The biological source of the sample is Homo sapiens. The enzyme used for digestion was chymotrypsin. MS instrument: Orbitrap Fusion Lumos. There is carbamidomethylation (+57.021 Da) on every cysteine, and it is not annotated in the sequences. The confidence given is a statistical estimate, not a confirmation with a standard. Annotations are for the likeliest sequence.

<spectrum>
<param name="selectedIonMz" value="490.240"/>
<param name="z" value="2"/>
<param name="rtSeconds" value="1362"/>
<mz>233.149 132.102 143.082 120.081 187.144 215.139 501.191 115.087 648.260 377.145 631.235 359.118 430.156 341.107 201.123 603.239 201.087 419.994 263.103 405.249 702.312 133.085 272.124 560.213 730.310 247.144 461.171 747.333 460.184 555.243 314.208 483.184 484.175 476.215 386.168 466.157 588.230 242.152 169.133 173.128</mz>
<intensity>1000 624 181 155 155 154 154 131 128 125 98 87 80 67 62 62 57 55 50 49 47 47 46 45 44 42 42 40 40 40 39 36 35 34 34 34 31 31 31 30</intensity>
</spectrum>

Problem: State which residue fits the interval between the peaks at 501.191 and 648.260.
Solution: The spacing of 147.069 matches phenylalanine (F), whose residue mass is 147.068.

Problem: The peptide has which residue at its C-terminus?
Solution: That is leucine or isoleucine (L/I).

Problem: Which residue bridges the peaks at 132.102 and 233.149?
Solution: gap=101.047; residue=threonine (T); residue mass=101.048

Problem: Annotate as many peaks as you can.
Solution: {"y1 +L": 132.102, "y2 +T": 233.149, "b2 +AA": 143.082, "b3 +E": 272.124, "b4 +N": 386.168, "b5 +D": 501.191, "b6 +F": 648.260, "b7 +V": 747.333, "y2-H2O": 215.139, "y3-H2O": 314.208, "b5-H2O": 483.184, "b5-NH3": 484.175, "b6-NH3": 631.235, "b7-NH3": 730.310, "a2": 115.087, "internal VT-CO": 173.128, "internal AE": 201.087, "internal VT": 201.123, "internal FV": 247.144, "internal DF": 263.103, "internal END-H2O": 341.107, "internal END": 359.118, "internal NDF": 377.145, "internal AEND": 430.156, "internal NDFV": 476.215, "imm(F)": 120.081}

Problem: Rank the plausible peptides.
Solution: AAENDFVTL (confidence 99%)

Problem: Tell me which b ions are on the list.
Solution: b2, b3, b4, b5, b6 and b7.

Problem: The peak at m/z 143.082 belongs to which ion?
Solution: The ion b2 accounts for m/z 143.082: the first 2 residues (AA), charge 1+.